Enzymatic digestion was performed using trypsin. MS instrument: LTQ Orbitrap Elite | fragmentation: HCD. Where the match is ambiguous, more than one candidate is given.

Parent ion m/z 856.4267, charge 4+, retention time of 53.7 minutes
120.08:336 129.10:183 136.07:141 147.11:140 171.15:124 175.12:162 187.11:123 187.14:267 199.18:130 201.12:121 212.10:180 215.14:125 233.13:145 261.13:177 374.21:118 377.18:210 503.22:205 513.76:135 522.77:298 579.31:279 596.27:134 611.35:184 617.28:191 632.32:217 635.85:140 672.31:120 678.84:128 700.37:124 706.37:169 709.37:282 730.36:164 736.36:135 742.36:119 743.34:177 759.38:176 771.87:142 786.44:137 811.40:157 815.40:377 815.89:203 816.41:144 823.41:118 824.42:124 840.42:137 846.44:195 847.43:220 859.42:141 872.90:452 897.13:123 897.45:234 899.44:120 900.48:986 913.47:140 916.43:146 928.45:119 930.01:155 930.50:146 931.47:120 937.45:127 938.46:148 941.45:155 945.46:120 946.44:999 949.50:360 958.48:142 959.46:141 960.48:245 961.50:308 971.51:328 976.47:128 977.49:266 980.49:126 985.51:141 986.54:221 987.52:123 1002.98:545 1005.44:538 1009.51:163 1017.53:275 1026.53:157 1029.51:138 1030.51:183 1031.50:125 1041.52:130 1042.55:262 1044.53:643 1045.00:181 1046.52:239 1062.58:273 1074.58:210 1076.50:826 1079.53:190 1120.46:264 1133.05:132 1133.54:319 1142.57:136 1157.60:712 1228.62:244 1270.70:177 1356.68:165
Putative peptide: VSVGDKTQTGALIM[Oxidation]IFDSADGAADAAPAQAEEKK at M+1
Probability: 0.90
Order taken from the database: V1-S2, V3-A11, G21-A22, P27-K33
Fragment matches: 147.11 -> y1+; 900.48 -> y8+; 971.51 -> y9+; 1042.55 -> y10+; 1228.62 -> y12+; 1356.68 -> y14+; 678.84 -> y14++; 736.36 -> y15++; 771.87 -> y16++; 815.40 -> y17++; 872.90 -> y18++; 946.44 -> y19++; 1002.98 -> y20++; 1076.50 -> y21++; 187.11 -> b2+; 1044.53 -> b11+; 522.77 -> b11++; 1157.60 -> b12+; 579.31 -> b12++; 1270.70 -> b13+; 635.85 -> b13++; 709.37 -> b14++; 1133.05 -> b23++; 129.10 -> y1-H2O+; 899.44 -> b9-NH3+; 1026.53 -> b11-H2O+; 513.76 -> b11-H2O++; 700.37 -> b14-H2O++; 931.47 -> b18-H2O++; 233.13 -> internal-IM[Oxidation]-CO; 261.13 -> internal-IM[Oxidation]; 374.21 -> internal-LIM[Oxidation]; 120.08 -> immonium F; 1133.54 -> b23++ isotope